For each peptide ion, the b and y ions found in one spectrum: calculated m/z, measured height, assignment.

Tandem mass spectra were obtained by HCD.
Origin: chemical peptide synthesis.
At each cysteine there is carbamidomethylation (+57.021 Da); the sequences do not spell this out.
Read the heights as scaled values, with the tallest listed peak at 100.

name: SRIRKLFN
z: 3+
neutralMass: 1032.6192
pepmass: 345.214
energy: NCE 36
133.06 | 60.4 "y1"
244.14 | 20.0 "b2"
257.17 | 68.4 "b4(2+)"
321.21 | 100.0 "b5(2+)"
357.22 | 6.8 "b3"
377.76 | 18.2 "b6(2+)"
451.29 | 5.7 "b7(2+)"
513.33 | 39.6 "b4"
641.42 | 5.0 "b5"
754.50 | 5.9 "b6"
END

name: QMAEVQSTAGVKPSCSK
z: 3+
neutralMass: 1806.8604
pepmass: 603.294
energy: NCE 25
147.11 | 15.1 "y1"
234.14 | 7.3 "y2"
260.11 | 7.9 "b2"
431.73 | 6.3 "y8(2+)"
467.24 | 5.8 "y9(2+)"
561.28 | 45.1 "y11(2+)"
578.26 | 15.9 "y5"
625.31 | 100.0 "y12(2+)"
674.85 | 97.0 "y13(2+)"
706.36 | 5.3 "y6"
739.37 | 37.7 "y14(2+)"
774.89 | 95.2 "y15(2+)"
840.41 | 8.4 "y16(2+)"
862.45 | 10.1 "y8"
933.48 | 10.5 "y9"
1034.53 | 5.4 "y10"
END

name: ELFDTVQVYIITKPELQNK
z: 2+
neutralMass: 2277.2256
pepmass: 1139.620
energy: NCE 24
261.16 | 17.8 "y2"
728.39 | 100.0 "y6"
833.40 | 38.0 "b7"
856.49 | 36.9 "y7"
887.51 | 25.5 "y15(2+)"
932.47 | 43.0 "b8"
945.52 | 21.1 "b16(2+)"
957.54 | 40.9 "y8"
1070.62 | 62.9 "y9"
1095.54 | 22.7 "b9"
1183.70 | 59.4 "y10"
1208.62 | 25.0 "b10"
1346.77 | 96.6 "y11"
1445.84 | 21.3 "y12"
1573.89 | 57.0 "y13"
END

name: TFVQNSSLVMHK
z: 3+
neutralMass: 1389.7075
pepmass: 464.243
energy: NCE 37
147.11 | 19.5 "y1"
249.12 | 71.3 "b2"
257.64 | 1.5 "y4(2+)"
284.17 | 100.0 "y2"
314.19 | 2.3 "y5(2+)"
348.19 | 12.2 "b3"
357.70 | 2.1 "y6(2+)"
401.22 | 3.2 "y7(2+)"
415.21 | 72.0 "y3"
458.24 | 3.1 "y8(2+)"
476.25 | 5.6 "b4"
514.28 | 54.0 "y4"
522.27 | 1.4 "y9(2+)"
590.29 | 4.7 "b5"
627.36 | 27.1 "y5"
677.33 | 0.9 "b6"
714.40 | 24.0 "y6"
801.43 | 18.2 "y7"
915.47 | 28.7 "y8"
1043.53 | 1.9 "y9"
END

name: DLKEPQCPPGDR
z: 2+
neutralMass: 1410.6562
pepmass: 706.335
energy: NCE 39
175.12 | 25.8 "y1"
229.12 | 2.9 "b2"
290.15 | 1.3 "y2"
347.17 | 1.0 "y3"
357.21 | 1.0 "b3"
415.18 | 0.8 "y7(2+)"
444.22 | 6.2 "y4"
463.71 | 4.4 "y8(2+)"
486.26 | 17.7 "b4"
541.27 | 34.8 "y5"
701.30 | 15.7 "y6"
829.36 | 6.0 "y7"
871.40 | 0.9 "b7"
926.41 | 100.0 "y8"
1055.46 | 17.2 "y9"
1183.55 | 3.6 "y10"
END